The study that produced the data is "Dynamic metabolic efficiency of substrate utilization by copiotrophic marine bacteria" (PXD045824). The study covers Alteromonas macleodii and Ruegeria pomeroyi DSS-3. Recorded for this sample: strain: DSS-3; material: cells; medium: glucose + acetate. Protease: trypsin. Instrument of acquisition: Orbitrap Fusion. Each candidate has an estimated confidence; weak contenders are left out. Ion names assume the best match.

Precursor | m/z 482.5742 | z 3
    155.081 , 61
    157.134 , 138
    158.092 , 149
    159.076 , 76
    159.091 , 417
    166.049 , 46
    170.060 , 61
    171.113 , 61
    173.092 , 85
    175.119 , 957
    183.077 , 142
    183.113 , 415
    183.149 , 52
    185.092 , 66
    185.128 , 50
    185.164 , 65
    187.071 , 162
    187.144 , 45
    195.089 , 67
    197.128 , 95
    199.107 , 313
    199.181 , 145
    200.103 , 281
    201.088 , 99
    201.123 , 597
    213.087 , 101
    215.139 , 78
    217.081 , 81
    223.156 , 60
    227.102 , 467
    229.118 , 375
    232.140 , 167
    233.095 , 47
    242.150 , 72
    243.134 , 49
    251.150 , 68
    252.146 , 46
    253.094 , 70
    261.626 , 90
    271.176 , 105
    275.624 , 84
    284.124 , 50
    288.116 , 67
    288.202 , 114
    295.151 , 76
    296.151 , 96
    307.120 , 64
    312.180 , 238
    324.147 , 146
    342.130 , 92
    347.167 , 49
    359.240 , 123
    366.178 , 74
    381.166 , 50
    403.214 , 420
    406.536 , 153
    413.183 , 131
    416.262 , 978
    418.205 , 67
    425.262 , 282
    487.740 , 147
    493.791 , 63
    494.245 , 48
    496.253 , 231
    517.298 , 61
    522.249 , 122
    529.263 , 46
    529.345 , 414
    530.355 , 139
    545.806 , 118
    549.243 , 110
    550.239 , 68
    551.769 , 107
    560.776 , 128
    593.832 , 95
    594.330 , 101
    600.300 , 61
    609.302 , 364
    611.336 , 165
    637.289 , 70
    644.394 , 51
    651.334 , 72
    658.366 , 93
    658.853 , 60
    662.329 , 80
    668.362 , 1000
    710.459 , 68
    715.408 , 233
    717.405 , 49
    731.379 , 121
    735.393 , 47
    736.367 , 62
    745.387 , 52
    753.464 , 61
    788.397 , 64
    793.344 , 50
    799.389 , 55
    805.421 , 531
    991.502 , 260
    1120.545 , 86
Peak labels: y1 175.119, y2 312.180, y3 425.262, y4 611.336, y5 668.362, y6 805.421, y6++ 403.214, y7 991.502, y7++ 496.253, y8 1120.545, y8++ 560.776, y9++ 609.302, y9+++ 406.536, b2 229.118, y1-NH3 158.092, y2-NH3 295.151, y5-NH3 651.334, y6-NH3 788.397, y7-NH3++ 487.740, y8-H2O++ 551.769, y9-H2O++ 600.300, a2 201.123, DP-CO internal 185.092, HG internal 195.089, PE-CO internal 199.107, DP internal 213.087, LH-CO internal 223.156, PE internal 227.102, LH internal 251.150, WH-CO internal 296.151, WH internal 324.147, DPE internal 342.130, WHG internal 381.166, PEW internal 413.183, PEWH internal 550.239, PEWHGW internal 793.344, Imm-W 159.091
Match: IDPEWHGWLHR (99%)
Modified residues: none; Theoretical neutral mass: 1444.7000 Da; Bonds covered: 9 of 10; Organism: Ruegeria pomeroyi; Stretches of unproven order: I1-D2
Another precursor seems to contribute: AQLSEAEGELGAIR, charge 3, m/z 481.92; its peaks: b2 200.103, y2 288.202, y3 359.240, y4 416.262, b5 529.263, y5 529.345, y7 715.408